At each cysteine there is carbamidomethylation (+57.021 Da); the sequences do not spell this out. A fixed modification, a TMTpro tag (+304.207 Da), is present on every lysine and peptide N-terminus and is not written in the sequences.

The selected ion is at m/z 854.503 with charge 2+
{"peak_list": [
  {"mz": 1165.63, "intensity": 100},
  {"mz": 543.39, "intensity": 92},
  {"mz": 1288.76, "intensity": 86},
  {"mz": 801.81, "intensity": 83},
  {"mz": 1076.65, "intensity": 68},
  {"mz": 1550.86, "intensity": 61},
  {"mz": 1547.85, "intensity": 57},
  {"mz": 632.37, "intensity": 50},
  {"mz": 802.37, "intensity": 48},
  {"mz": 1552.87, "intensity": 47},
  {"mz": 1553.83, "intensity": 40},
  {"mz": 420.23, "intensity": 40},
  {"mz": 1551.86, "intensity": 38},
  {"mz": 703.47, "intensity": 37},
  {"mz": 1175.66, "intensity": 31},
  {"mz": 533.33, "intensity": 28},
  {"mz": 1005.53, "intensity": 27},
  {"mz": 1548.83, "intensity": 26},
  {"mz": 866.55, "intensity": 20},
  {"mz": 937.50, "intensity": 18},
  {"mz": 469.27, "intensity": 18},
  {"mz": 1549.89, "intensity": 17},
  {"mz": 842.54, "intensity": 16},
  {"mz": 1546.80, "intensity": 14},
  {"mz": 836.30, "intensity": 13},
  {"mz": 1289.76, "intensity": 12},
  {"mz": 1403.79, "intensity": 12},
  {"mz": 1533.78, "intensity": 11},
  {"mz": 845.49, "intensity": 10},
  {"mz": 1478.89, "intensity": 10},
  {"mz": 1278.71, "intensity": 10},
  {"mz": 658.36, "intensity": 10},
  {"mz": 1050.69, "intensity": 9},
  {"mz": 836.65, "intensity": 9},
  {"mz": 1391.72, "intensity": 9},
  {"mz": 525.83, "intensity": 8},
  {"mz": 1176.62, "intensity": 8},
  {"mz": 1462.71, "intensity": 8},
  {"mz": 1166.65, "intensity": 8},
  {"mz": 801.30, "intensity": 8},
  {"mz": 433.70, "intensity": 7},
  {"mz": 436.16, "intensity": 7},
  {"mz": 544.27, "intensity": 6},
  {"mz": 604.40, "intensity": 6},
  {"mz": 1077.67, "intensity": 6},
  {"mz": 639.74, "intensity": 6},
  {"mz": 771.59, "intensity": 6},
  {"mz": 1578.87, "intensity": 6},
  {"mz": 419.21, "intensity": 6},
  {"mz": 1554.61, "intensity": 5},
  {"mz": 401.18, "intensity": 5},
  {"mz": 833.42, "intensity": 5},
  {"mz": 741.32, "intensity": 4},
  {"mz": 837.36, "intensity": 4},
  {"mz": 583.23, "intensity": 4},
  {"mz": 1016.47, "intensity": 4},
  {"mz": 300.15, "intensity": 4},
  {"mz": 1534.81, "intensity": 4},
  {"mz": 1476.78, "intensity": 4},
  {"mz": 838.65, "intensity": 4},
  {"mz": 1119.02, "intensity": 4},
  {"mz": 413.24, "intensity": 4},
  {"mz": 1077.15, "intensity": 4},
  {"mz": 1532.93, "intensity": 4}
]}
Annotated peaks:
300.15	y3-NH3
413.24	y4-NH3
420.23	b1
533.33	b2
543.39	y5
544.27	y5+i
604.40	a3
632.37	b3
658.36	y6
703.47	b4
771.59	y7
838.65	a5
842.54	y8
845.49	prec-H2O²⁺
866.55	b5
937.50	b6
1005.53	y9
1050.69	b7
1076.65	y10
1165.63	b8
1166.65	b8+i
1175.66	y11
1176.62	y11+i
1278.71	b9
1288.76	y12
1289.76	y12+i
1391.72	b10
1462.71	b11
1533.78	b12
1534.81	b12+i
Call: DLVAYALDLLAAR - 99%
Modified residues: only the fixed ones | Chemical formula: C72[13C]7H131N17[15N]2O22 | Calculated monoisotopic mass: 1706.9892 Da | Explained intensity: 56% | Backbone bonds with an ion: 12 of 12 | From protein: TetR-family transcriptional regulator (KY5_7086, A0A291QKV3) | Protein positions: 56-68 | Order not fixed by the main ion series: none

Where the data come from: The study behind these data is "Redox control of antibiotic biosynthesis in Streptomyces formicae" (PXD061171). The sample was obtained from Streptomyces formicae. The sample: material: whole-cell biomass; medium: SFM agar; time: 5 days growth. Digested with trypsin. MS/MS on Orbitrap Eclipse, fragmentation by CID. Fragment masses are of low resolution, good to about 0.5 m/z.